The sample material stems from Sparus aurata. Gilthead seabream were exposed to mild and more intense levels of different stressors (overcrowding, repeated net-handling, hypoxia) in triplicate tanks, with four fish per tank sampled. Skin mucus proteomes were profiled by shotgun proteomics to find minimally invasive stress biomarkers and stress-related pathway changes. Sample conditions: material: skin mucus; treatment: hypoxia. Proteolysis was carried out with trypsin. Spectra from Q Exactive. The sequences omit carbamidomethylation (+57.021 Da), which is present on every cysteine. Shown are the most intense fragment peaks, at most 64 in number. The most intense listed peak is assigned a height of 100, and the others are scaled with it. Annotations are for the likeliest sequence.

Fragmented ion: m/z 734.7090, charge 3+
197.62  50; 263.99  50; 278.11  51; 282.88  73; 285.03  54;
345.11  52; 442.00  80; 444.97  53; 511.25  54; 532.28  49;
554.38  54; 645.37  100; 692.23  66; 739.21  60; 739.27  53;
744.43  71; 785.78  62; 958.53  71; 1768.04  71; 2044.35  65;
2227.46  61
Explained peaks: 532.28 y5 | 645.37 y6 | 744.43 y7 | 958.53 y9 | 278.11 b2 | 511.25 internal-PGDQL
Plausible peptides:
  YNNLQPGDQLTDVVLNVSGR 0.90
Molecular formula: C94H152N28O33 | Cleavages seen: 5 of 19 | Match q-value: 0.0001 | Source protein: Lysine--tRNA ligase (KARS1, A0A671XKX2) | Taxon: Sparus aurata | Precursor neutral mass: 2201.105 Da | Stretches of unproven order: Y1-N2, N3-T11, D12-V13, N16-R20